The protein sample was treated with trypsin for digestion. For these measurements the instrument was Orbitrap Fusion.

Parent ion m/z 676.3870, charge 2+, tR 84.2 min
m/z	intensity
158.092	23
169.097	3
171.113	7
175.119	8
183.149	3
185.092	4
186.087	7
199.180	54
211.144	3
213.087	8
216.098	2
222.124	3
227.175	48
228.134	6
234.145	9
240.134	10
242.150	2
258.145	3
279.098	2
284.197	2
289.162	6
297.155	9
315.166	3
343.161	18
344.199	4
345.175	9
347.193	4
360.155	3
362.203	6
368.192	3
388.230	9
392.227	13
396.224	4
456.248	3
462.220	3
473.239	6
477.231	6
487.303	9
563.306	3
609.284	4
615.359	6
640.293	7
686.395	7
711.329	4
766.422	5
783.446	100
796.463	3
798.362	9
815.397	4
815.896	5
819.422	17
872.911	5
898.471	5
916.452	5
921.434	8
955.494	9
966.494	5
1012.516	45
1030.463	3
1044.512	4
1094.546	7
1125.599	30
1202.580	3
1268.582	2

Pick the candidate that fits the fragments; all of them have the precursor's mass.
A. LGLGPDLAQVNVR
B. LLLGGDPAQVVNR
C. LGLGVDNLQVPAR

B; LLLGGDPAQVVNR. b and y ions with a match: 7 for A, 14 for B and 3 for C.

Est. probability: 99%
Identified fragments: 158.092 is y1-NH3 | 169.097 is internal PA | 171.113 is internal LG | 175.119 is y1 | 185.092 is internal DP-CO | 199.180 is a2 | 213.087 is internal DP | 227.175 is b2 | 228.134 is internal QV | 284.197 is internal LLG | 289.162 is y2 | 297.155 is internal PAQ | 343.161 is internal LGGD | 388.230 is y3 | 392.227 is y7²⁺ | 396.224 is internal PAQV | 487.303 is y4 | 563.306 is y11²⁺ | 615.359 is y5 | 686.395 is y6 | 766.422 is y7-NH3 | 783.446 is y7 | 898.471 is y8 | 955.494 is y9 | 1012.516 is y10 | 1125.599 is y11